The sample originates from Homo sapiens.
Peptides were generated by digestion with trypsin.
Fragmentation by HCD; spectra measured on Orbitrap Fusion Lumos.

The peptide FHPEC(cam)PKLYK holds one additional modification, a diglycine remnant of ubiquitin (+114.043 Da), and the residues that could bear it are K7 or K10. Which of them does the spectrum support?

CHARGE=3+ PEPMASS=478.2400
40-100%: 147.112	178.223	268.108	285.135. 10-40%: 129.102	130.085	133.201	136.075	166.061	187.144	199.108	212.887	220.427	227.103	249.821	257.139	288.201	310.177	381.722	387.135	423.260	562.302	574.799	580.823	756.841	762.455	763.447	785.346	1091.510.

The modification is on K7: FHPEC(cam)PK(gg)LYK. Placement on K7 fits y1+ at 147.112, y2+ at 310.177 and y3+ at 423.260; placement on K10 does not.

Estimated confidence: 0.99
Marked peaks: 129.102 = y1-H2O+ | 130.085 = y1-NH3+ | 136.075 = imm Y | 147.112 = y1+ | 199.108 = internal-PE-CO | 227.103 = internal-PE | 257.139 = a2+ | 285.135 = b2+ | 310.177 = y2+ | 381.722 = y5++ | 387.135 = internal-PEC(cam) | 423.260 = y3+ | 574.799 = y8++ | 762.455 = y5+